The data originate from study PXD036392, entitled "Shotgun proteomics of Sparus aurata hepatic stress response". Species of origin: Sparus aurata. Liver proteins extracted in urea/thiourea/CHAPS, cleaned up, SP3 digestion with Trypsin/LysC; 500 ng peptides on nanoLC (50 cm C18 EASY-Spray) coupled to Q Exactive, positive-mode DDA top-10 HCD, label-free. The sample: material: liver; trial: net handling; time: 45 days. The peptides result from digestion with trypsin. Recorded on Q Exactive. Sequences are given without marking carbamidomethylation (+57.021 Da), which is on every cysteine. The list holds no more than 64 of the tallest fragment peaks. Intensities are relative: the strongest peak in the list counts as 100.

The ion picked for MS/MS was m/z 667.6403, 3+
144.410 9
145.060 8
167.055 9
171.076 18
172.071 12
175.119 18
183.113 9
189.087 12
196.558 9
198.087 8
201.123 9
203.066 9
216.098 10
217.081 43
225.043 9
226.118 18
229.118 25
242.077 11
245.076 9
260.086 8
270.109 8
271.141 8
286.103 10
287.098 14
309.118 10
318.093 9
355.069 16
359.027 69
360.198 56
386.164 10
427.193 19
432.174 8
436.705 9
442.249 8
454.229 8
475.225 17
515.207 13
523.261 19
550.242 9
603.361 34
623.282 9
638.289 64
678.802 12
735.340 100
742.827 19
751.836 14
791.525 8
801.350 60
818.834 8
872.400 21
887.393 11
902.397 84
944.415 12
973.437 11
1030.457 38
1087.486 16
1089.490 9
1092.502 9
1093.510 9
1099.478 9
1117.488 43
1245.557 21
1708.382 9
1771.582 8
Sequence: IDNGVEQSASQHPDYQGR - near certain
Modified residues: none; Molecular formula: C82H125N27O32; Theoretical neutral mass: 1999.8984 Da; Share of listed intensity explained: 37%; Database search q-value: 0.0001; From protein: Ig-like domain-containing protein (LOC115592325, A0A671XVS6); Location: 73-90; Taxon: Sparus aurata; Precursor neutral mass: 1999.899 Da; Residues the ladder does not order: N3-V5, E6-Q7, S8-A9, S10-Q11, Q16-G17
Annotated peaks: y1 +R (175.119) | y3 +QG (360.198) | y4 +Y (523.261) | y5 +D (638.289) | y6 +P (735.340) | y7 +H (872.400) | y7²⁺ (436.705) | y9 +SQ (1087.486) | y11 +SA (1245.557) | y11²⁺ (623.282) | y13²⁺ +EQ (751.836) | y17²⁺ (944.415) | b2 +ID (229.118) | y12-NH3²⁺ (678.802) | y13-H2O²⁺ (742.827) | a2 (201.123) | internal NGV (271.141) | internal DNG (287.098) | internal DNGV (386.164)
Looks chimeric with: TDSGATYYDGQR/2 at m/z 667.28, with b2 (217.081) | b5 (432.174) | y4 (475.225) | y6 (801.350) | y7 (902.397) | y8 (973.437) | y9 (1030.457) | y10 (1117.488)